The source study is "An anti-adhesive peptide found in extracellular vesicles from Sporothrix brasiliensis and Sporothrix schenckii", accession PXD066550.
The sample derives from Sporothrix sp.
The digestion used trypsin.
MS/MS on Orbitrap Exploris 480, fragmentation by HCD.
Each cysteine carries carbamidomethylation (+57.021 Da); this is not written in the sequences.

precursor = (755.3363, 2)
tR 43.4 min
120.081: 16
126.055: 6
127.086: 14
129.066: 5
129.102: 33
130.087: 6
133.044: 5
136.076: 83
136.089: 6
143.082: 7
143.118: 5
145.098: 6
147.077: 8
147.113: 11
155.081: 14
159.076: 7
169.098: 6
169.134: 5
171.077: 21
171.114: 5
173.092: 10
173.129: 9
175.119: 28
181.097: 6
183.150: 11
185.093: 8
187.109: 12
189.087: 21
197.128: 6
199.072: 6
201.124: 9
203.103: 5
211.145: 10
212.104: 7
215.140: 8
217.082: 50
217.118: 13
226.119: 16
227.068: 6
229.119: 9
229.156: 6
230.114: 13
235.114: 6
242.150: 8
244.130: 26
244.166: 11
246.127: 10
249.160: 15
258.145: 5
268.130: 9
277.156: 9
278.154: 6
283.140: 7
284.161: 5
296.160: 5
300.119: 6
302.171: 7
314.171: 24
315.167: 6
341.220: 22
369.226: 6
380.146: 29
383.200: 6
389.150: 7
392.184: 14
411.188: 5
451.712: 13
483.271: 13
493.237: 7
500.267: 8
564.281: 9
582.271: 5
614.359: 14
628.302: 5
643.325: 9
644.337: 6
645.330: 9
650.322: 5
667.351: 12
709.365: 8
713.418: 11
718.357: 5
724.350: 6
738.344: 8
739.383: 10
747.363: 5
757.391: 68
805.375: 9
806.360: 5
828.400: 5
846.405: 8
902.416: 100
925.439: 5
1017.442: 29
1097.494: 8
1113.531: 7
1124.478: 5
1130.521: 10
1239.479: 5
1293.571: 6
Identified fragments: {"133.044": "immonium C(cam)", "136.076": "immonium Y", "175.119": "y1", "189.087": "a2", "199.072": "b2-H2O", "217.082": "b2", "380.146": "b3", "392.184": "internal YLD", "451.712": "y8 2+", "493.237": "b4", "628.302": "y6-NH3", "645.330": "y6", "805.375": "y7", "902.416": "y8", "1017.442": "y9", "1130.521": "y10"}
Match: SEYLDPCQEAAAR [firm, 99%]
Calculated monoisotopic mass: 1508.6566 Da
Precursor mass error: +1.0 ppm
Explained intensity: 34%
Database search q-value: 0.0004
Source protein: Cytochrome c oxidase-assembly factor COX23, mitochondrial (COX23, A0ABP0CBS6)
Order not shown by the fragments: S1-E2, Q8-A12